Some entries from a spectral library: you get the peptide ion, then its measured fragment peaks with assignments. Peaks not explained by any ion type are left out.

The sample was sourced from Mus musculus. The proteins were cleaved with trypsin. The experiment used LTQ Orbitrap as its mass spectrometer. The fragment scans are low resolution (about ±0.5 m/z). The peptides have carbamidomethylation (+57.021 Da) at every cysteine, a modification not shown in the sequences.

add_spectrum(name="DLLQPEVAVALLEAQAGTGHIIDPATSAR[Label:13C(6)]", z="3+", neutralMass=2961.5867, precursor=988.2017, peak_mz=[470.24, 608.42, 874.77, 907.45, 912.48, 963.95, 1049.45, 1084.75, 1247.03, 1311.53], height=[0.04, 0.04, 0.09, 0.05, 0.11, 0.04, 0.04, 0.10, 1.00, 0.35], annotation=["b4", "y6", "y26³⁺", "y18²⁺", "y27³⁺", "y19²⁺", "y21²⁺", "y22²⁺", "y25²⁺", "y26²⁺"])
ID confidence: very high

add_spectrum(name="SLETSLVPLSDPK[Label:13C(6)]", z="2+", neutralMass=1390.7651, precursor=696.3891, peak_mz=[250.04, 365.19, 452.25, 518.21, 613.36, 631.20, 632.12, 662.40, 687.31, 712.33, 730.40, 761.34, 827.40, 874.45, 961.55, 1027.44, 1062.56, 1124.60, 1142.37, 1143.43, 1191.72], height=[0.12, 0.06, 0.05, 0.07, 0.19, 0.32, 0.06, 1.00, 0.62, 0.35, 0.57, 0.65, 0.03, 0.30, 0.12, 0.09, 0.16, 0.03, 0.24, 0.05, 0.05], annotation=["y2", "y3", "y4", "b5", "b6-H2O", "b6", "b6 iso1", "y6", "parent-H2O²⁺", "b7-H2O", "b7", "y7", "b8", "y8", "y9", "b10", "y10", "b11-H2O", "b11", "b11 iso1", "y11"])
ID confidence: very high

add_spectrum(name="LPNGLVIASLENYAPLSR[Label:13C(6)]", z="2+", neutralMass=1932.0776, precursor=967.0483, peak_mz=[382.18, 478.29, 549.43, 594.28, 707.28, 708.16, 778.34, 955.23, 958.02, 1068.46, 1155.50, 1156.53, 1226.36, 1339.46, 1384.47, 1437.74, 1608.87, 1735.74], height=[0.08, 1.00, 0.46, 0.11, 0.31, 0.09, 0.29, 0.44, 0.20, 0.30, 0.54, 0.34, 0.08, 0.54, 0.17, 0.20, 0.09, 0.08], annotation=["b4", "y4", "y5", "b6", "b7", "b7 iso1", "b8", "y8", "parent-H2O²⁺", "y9", "y10", "y10 iso1", "y11", "y12", "b13", "b14-H2O", "y15", "b17-NH3"])
ID confidence: very high

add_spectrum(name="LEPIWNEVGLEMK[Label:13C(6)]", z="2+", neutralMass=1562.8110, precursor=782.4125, peak_mz=[583.44, 639.29, 661.37, 682.49, 773.30, 925.64, 926.61, 981.61, 1038.38, 1111.49, 1112.65, 1321.68, 1322.73], height=[0.03, 0.03, 1.00, 0.03, 0.09, 0.04, 0.01, 0.03, 0.03, 0.07, 0.02, 0.10, 0.04], annotation=["y5", "b5", "y11²⁺", "y6", "parent-H2O²⁺", "y8", "y8 iso1", "b8", "b9", "y9", "y9 iso1", "y11", "y11 iso1"])
ID confidence: very high